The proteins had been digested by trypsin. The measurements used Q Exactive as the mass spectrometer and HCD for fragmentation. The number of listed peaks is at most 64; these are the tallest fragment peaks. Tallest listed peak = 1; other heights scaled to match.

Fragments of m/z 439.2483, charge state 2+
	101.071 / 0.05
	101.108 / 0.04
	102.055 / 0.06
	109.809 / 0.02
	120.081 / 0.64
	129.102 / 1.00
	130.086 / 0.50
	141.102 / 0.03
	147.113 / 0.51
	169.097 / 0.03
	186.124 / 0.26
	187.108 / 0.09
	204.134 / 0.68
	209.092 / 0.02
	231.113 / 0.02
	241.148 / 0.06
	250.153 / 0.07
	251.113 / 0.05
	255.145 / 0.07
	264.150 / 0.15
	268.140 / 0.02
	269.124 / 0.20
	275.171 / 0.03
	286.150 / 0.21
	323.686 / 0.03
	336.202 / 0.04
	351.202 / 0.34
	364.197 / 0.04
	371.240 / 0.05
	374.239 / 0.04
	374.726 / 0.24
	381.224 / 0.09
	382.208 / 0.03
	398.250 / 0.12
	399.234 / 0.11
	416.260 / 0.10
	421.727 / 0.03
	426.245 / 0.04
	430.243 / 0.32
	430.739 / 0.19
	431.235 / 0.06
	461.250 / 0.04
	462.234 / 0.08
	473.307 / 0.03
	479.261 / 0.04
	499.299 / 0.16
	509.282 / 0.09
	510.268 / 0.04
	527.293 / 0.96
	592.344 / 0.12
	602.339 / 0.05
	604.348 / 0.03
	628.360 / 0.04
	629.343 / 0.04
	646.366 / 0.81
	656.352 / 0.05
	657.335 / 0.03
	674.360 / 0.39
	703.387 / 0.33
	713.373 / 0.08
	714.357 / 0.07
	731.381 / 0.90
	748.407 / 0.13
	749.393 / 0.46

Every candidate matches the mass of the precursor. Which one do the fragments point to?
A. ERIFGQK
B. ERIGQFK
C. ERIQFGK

Answer: C

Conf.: 0.99
Fragment ions: 101.071 [Q immonium] | 101.108 [K immonium] | 102.055 [a1] | 120.081 [F immonium] | 129.102 [y1-H2O] | 130.086 [y1-NH3] | 147.113 [y1] | 186.124 [y2-H2O] | 187.108 [y2-NH3] | 204.134 [y2] | 255.145 [b4-H2O 2+] | 264.150 [b4 2+] | 268.140 [b2-H2O] | 269.124 [b2-NH3] | 286.150 [b2] | 351.202 [y3] | 371.240 [a3] | 374.726 [y6 2+] | 381.224 [b3-H2O] | 382.208 [b3-NH3] | 398.250 [internal RIQ] | 399.234 [b3] | 430.243 [precursor-H2O 2+] | 461.250 [y4-H2O] | 462.234 [y4-NH3] | 479.261 [y4] | 499.299 [a4] | 509.282 [b4-H2O] | 510.268 [b4-NH3] | 527.293 [b4] | 592.344 [y5] | 646.366 [a5] | 656.352 [b5-H2O] | 657.335 [b5-NH3] | 674.360 [b5] | 703.387 [a6] | 713.373 [b6-H2O] | 714.357 [b6-NH3] | 731.381 [b6]